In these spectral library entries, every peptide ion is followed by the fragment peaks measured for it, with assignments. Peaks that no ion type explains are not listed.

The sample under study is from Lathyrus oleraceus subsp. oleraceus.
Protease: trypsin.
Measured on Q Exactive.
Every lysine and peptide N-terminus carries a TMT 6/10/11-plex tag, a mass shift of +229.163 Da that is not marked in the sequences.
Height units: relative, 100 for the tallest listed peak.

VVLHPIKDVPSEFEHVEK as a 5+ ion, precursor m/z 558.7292
110.072	100	H immonium
120.081	14	F immonium
230.170	38	cleaved tag
296.124	7	int PSE-H2O
301.243	12	a1
314.134	8	int PSE
329.238	32	b1
376.275	22	y1
400.312	8	a2
428.307	68	b2
473.292	15	int KD
505.318	57	y2
513.397	8	a3
541.391	83	b3
568.403	11	int PIK
572.358	5	int KDV
586.376	11	y3-H2O
604.386	40	y3
650.455	9	a4
678.449	30	b4
683.428	64	int PIKD
727.304	5	int PSEFEH
741.446	32	y4
782.497	15	int PIKDV
870.487	6	y5
1330.687	14	y9
1360.869	45	b8
1431.940	7	a9
1459.941	9	b9
1773.075	12	b12
2112.183	5	y14
Estimated confidence: high, 99%

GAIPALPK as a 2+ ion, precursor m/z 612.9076
230.170	96	cleaved tag
287.192	21	b1
330.233	33	a2
358.228	82	b2
376.275	18	y1
443.319	26	a3
471.313	59	b3
473.329	100	y2
586.414	10	y3
639.402	29	b5
752.486	13	b6
754.502	31	y5
Estimated confidence: high, 99%